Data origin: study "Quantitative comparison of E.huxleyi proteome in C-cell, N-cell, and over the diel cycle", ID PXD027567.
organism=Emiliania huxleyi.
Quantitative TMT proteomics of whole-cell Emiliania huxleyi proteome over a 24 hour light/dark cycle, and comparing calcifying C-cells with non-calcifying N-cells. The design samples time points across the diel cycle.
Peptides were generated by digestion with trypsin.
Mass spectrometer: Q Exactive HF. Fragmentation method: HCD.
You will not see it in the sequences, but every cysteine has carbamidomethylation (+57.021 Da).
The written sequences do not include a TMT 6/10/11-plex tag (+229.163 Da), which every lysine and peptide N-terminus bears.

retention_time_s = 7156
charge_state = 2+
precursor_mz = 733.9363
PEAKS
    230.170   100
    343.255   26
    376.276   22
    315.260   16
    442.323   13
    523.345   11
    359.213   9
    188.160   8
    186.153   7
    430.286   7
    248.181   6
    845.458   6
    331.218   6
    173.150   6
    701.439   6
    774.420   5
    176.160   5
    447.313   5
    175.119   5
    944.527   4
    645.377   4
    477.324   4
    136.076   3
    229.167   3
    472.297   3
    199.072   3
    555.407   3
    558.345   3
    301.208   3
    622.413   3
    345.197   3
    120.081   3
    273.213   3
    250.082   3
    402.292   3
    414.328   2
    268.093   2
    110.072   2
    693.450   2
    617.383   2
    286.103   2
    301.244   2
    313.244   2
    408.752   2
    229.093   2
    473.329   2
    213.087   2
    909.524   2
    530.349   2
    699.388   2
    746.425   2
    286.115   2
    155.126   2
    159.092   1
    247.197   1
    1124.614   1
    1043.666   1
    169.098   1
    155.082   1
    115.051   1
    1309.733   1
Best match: LSQSEAVFK
Estimated probability: 99%
Other possibilities: none
Modifications: only the fixed ones | Monoisotopic mass: 1465.8546 Da | Precursor error: +2.3 ppm | Cleavages seen: 8 of 8 | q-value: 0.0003
Ion assignments:
120.081  F immonium
230.170  whole tag
315.260  a1
343.255  b1
376.276  y1
402.292  a2
430.286  b2
523.345  y2
530.349  a3
558.345  b3
617.383  a4
622.413  y3
645.377  b4
693.450  y4
746.425  a5
774.420  b5
845.458  b6
909.524  y6
944.527  b7
1124.614  y8